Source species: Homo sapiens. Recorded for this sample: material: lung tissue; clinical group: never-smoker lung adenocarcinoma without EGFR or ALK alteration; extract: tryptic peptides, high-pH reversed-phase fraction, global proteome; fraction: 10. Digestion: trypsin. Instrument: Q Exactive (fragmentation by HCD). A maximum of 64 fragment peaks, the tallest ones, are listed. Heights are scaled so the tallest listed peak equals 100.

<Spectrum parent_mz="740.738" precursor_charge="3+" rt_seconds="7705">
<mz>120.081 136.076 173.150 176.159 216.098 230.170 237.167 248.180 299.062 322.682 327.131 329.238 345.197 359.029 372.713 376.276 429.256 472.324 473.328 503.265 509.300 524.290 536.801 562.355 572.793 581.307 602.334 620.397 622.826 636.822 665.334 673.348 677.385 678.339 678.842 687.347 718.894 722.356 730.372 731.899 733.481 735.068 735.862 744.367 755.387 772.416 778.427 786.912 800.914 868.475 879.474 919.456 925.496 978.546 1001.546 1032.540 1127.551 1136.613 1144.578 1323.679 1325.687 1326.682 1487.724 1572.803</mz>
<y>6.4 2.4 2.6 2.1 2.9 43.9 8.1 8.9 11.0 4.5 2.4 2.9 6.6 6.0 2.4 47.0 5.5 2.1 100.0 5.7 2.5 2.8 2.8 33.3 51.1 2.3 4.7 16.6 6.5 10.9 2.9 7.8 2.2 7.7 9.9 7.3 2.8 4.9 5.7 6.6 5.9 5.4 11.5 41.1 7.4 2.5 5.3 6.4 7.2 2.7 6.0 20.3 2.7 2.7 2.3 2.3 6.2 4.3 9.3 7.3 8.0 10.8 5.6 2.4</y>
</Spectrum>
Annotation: {"376.28": "y1 +K[+229.1629]", "473.33": "y2 +P", "237.17": "y2++", "620.40": "y3 +F", "733.48": "y4 +L", "322.68": "b3++ +[+229.1629]-ERE", "772.42": "b4 +Q", "1144.58": "b8", "572.79": "b8++", "636.82": "b9++ +Q", "687.35": "b10++ +T", "1487.72": "b11 +N", "744.37": "b11++", "800.91": "b12++ +L", "755.39": "b4-NH3", "868.48": "b5-NH3", "925.50": "b6-NH3", "1127.55": "b8-NH3", "678.34": "b10-H2O++", "735.07": "precursor-NH3+++", "216.10": "internal-TN", "120.08": "F immonium", "230.17": "tag ion", "678.84": "b10-H2O++ isotope"}
Peptide call: [+229.1629]-EREQLGSDQTNLFPK[+229.1629], probability 0.98
Modifications: a TMT 6/10/11-plex tag on the N-terminus and a TMT 6/10/11-plex tag on K15
Chemical formula: C91[13C]8H160N24[15N]2O31
Calculated monoisotopic mass: 2219.1952 Da
Cleavages seen: 9 of 14
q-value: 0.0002
Protein: Late secretory pathway protein AVL9 homolog (AVL9, Q8NBF6)
Residues: 346-360
Precursor neutral mass: 2219.192 Da